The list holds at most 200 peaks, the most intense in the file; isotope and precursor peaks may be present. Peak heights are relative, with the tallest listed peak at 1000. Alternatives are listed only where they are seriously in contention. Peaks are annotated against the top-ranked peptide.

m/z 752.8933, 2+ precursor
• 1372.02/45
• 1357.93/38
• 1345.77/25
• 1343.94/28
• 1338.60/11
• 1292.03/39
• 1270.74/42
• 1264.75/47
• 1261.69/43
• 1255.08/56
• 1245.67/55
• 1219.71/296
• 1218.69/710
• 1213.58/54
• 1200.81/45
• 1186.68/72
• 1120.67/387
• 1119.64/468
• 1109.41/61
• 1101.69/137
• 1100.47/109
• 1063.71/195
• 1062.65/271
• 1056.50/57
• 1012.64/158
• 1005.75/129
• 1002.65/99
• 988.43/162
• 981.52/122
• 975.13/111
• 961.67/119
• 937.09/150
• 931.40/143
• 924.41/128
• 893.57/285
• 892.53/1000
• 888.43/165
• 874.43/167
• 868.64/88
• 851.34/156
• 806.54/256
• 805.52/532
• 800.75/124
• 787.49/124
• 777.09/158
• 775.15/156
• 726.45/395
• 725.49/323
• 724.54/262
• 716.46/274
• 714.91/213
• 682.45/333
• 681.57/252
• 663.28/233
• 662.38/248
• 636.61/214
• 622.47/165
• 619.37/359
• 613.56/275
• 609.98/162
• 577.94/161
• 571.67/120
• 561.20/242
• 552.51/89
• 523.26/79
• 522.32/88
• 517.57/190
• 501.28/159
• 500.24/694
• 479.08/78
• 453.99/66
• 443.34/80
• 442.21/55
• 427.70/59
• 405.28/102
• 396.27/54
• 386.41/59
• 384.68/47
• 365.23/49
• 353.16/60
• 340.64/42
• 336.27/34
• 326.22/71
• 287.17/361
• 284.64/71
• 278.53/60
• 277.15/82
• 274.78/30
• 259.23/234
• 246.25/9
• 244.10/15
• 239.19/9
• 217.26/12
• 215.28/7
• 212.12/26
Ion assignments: 259.23 [a(2)], 287.17 [b(2)], 386.41 [b(3)], 405.28 [y(3)], 443.34 [b(4)], 500.24 [b(5)], 501.28 [b(5) M+1], 609.98 [y(11)++], 613.56 [b(6)], 619.37 [y(5)], 682.45 [b(7)-H2O], 787.49 [y(6)-H2O], 805.52 [y(6)], 806.54 [y(6) M+1], 868.64 [b(8)-H2O], 892.53 [y(7)], 893.57 [y(7) M+1], 1062.65 [y(9)], 1063.71 [y(9) M+1], 1119.64 [y(10)], 1120.67 [y(10) M+1], 1200.81 [y(11)-H2O], 1218.69 [y(11)], 1219.71 [y(11) M+1]
Peptide call: [+26.0157]-IFVGGLSWDVTER
Confidence: 0.80
Neutral mass: 1503.772 Da

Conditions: The specimen is from Arabidopsis thaliana. The enzyme used for digestion was trypsin. Tandem mass spectra were obtained on LTQ Orbitrap Velos. Fragment tolerance: 0.5 m/z.